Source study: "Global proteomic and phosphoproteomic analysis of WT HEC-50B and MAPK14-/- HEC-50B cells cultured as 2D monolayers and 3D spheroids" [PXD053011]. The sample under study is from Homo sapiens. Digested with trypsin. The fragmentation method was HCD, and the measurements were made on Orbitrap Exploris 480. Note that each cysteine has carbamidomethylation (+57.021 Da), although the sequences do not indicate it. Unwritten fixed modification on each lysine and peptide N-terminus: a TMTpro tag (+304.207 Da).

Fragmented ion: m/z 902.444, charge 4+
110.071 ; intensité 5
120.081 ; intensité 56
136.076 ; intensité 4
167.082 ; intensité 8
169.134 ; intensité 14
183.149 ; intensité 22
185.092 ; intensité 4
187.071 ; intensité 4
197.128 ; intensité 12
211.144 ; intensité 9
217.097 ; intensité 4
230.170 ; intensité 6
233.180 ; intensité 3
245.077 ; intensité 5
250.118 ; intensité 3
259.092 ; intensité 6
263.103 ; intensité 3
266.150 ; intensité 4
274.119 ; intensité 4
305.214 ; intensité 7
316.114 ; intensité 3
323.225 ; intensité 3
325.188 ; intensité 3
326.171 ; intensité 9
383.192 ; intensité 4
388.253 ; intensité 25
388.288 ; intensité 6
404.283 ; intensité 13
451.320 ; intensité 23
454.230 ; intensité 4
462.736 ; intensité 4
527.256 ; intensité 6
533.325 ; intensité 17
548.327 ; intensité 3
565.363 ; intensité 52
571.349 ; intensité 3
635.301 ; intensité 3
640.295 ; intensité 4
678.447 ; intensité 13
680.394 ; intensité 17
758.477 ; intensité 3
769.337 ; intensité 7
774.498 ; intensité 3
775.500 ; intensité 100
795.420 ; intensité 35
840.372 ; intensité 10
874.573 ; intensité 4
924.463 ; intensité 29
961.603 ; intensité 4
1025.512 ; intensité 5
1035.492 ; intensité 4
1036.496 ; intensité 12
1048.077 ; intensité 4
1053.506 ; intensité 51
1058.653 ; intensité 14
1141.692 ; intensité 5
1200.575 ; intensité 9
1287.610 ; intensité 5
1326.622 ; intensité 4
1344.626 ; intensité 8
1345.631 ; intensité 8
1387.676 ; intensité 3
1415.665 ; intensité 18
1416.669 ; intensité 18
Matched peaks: 451.320 y1, 565.363 y2, 678.447 y3, 775.500 y4, 388.253 y4^2, 874.573 y5, 961.603 y6, 1058.653 y7, 404.283 b1, 533.325 b2, 680.394 b3, 795.420 b4, 924.463 b5, 1053.506 b6, 1200.575 b7, 1287.610 b8, 1344.626 b9, 1415.665 b10, 758.477 y4-NH3, 1141.692 y8-H3PO4, 571.349 y8-H3PO4^2, 1035.492 b6-H2O, 1326.622 b9-H2O, 1025.512 a6, 1387.676 a10, 167.082 internal PS-H2O, 169.134 internal PV-CO, 183.149 internal PI-CO, 185.092 internal PS, 187.071 internal EG, 197.128 internal PV, 211.144 internal PI, 245.077 internal DE, 259.092 internal EE, 263.103 internal FD, 316.114 internal GEE, 325.188 internal PIN, 326.171 internal PVE, 383.192 internal PVEG, 454.230 internal PVEGA, 120.081 F immonium, 305.214 intact tag, 1345.631 b9 13C, 1416.669 b10 13C
Interpretation: VEFDEEFSGAPVEGAGEEALT(ph)PSVPINK, 0.90
Modified residues: phosphorylation on T21
Elemental formula: C145[13C]14H247N32[15N]4O56P
Intensity explained: 87%
Cleavages seen: 17 of 27
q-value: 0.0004
Protein: DNA topoisomerase 2-beta (TOP2B, Q02880)
Position in protein: 1272-1299
Taxon: Homo sapiens
Order taken from the database: P11-T21